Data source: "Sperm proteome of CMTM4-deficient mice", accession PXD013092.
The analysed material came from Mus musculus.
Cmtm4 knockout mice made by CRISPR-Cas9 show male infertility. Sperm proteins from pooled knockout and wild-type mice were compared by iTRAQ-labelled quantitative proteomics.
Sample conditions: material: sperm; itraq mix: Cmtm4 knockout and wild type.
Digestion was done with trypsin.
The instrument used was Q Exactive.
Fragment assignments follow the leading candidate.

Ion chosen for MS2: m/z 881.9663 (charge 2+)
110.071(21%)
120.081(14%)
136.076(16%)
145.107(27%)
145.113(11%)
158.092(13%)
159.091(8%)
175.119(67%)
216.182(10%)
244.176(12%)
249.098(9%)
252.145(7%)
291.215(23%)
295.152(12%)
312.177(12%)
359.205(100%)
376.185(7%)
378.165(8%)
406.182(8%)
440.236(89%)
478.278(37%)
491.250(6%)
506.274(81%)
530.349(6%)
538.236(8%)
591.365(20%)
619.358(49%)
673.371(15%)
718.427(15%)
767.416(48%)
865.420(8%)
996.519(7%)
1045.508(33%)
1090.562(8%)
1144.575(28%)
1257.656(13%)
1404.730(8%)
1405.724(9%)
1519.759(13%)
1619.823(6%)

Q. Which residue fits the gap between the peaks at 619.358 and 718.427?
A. It works out to 99.069, which fits valine (V) (residue mass 99.068).

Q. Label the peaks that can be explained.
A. y1 = 175.119; y2 = 312.177; y3 = 440.236; y6 = 767.416; y8 = 1045.508; y9 = 1144.575; y10 = 1257.656; y11 = 1404.730; y12 = 1519.759; b1 = 244.176; b2 = 359.205; b3 = 506.274; b4 = 619.358; b5 = 718.427; b7 = 996.519; y1-NH3 = 158.092; y2-NH3 = 295.152; y4-NH3 = 538.236; y7-NH3 = 865.420; a1 = 216.182; a3 = 478.278; a4 = 591.365; int DFL = 376.185; int VYD = 378.165; int LVYD = 491.250; Imm-H = 110.071; Imm-F = 120.081; Imm-Y = 136.076; y11+i = 1405.724

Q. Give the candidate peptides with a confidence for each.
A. (itraq4)-VDFLVYDVLDQHR 0.99